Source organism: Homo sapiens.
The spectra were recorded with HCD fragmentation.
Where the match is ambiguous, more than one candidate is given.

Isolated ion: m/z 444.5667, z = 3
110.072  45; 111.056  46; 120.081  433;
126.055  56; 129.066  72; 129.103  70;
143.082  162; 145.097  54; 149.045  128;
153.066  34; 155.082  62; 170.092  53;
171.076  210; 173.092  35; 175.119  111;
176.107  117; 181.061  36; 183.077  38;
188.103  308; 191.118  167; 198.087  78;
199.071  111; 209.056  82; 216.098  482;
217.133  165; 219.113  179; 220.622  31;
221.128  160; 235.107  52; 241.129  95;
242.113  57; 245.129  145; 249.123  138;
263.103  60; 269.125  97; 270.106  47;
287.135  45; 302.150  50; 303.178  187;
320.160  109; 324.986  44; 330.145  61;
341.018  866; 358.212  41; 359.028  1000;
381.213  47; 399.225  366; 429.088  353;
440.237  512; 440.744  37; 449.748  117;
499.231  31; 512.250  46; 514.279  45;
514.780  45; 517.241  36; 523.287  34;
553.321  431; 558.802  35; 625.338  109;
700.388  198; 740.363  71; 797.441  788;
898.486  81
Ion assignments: y1 at 175.119; y2 at 303.178; y3 at 440.237; y3++ at 220.622; y4 at 553.321; y5 at 700.388; y6 at 797.441; y6++ at 399.225; y7 at 898.486; y7++ at 449.748; y8++ at 523.287; y9++ at 558.802; b2 at 216.098; b3 at 287.135; y7-H2O++ at 440.744; y8-H2O++ at 514.279; b2-H2O at 198.087; b2-NH3 at 199.071; b3-H2O at 269.125; b3-NH3 at 270.106; b5-H2O at 517.241; a2 at 188.103; int. TA-CO at 145.097; int. TA-H2O at 155.082; int. TA at 173.092; int. AF-CO at 191.118; int. PF-CO at 217.133; int. AF at 219.113; int. FT-CO at 221.128; int. PF at 245.129; int. FT at 249.123; int. TAF-H2O at 302.150; int. TAF at 320.160; int. PFL at 358.212; immonium H at 110.072; immonium F at 120.081; y8-H2O++ isotope at 514.780
Suggested sequence: NTAFTPFLHQR
Match probability: 99%
Other possibilities: -
Elemental formula: C61H90N18O16 | Precursor mass error: +0.0 ppm | Cleavages seen: 9 of 10 | Species: Homo sapiens | Order not shown by the fragments: N1-T2